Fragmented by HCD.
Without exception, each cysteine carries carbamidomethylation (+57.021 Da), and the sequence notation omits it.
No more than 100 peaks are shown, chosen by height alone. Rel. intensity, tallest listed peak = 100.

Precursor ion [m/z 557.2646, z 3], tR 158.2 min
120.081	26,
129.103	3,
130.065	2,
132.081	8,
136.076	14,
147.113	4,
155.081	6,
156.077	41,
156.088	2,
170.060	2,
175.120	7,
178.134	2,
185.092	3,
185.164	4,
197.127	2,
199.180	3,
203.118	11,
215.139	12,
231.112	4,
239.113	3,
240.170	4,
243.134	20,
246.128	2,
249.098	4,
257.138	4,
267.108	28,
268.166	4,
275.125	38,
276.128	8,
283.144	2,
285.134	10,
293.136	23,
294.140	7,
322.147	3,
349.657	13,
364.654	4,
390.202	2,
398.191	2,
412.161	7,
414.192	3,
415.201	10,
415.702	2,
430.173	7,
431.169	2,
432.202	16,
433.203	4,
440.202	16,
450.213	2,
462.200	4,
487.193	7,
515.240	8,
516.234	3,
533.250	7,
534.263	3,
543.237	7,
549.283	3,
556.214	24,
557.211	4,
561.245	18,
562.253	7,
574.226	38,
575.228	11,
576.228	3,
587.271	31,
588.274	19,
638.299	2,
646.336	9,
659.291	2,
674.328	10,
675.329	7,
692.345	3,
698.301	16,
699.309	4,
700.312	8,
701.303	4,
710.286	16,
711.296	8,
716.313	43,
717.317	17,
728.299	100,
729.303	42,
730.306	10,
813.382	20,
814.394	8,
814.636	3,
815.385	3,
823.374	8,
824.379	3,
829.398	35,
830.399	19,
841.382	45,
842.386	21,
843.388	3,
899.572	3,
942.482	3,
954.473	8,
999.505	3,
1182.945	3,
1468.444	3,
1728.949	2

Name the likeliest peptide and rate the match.
  HEYGSPGILEFFHH (0.99)

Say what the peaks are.
imm(F) at 120.081; imm(Y) at 136.076; internal PG at 155.081; y1 at 156.077; internal SP at 185.092; internal LE-CO at 215.139; a2 at 239.113; internal LE at 243.134; b2-H2O at 249.098; internal FH-CO at 257.138; b2 at 267.108; internal PGI at 268.166; y2-H2O at 275.125; y2-H2O 13C at 276.128; internal FH at 285.134; y2 at 293.136; y2 13C at 294.140; y5-H2O^2+ at 349.657; b7^2+ at 364.654; internal LEF at 390.202; b3-H2O at 412.161; y6^2+ at 415.201; y6^2+ 13C at 415.702; b3 at 430.173; internal FFH at 432.202; internal FFH 13C at 433.203; y3 at 440.202; b4 at 487.193; b10-H2O^2+ at 533.250; internal EFFH at 561.245; internal EFFH 13C at 562.253; b5 at 574.226; b5 13C at 575.228; b5 13C2 at 576.228; y4 at 587.271; y4 13C at 588.274; y5-H2O at 698.301; y5-H2O 13C at 699.309; b7-H2O at 710.286; b7-H2O 13C at 711.296; y5 at 716.313; y5 13C at 717.317; b7 at 728.299; b7 13C at 729.303; b7 13C2 at 730.306; a8 at 813.382; b8-H2O at 823.374; b8-H2O 13C at 824.379; y6 at 829.398; y6 13C at 830.399; b8 at 841.382; b8 13C at 842.386; b8 13C2 at 843.388; y7 at 942.482; b9 at 954.473; y8 at 999.505

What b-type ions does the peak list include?
b2, b3, b4, b5, b7, b8 and b9.

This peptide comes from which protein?
Cytoplasmic FMR1-interacting protein 1 (CYFIP1, Q7L576), residues 965 to 978 (shared; other genes: 1).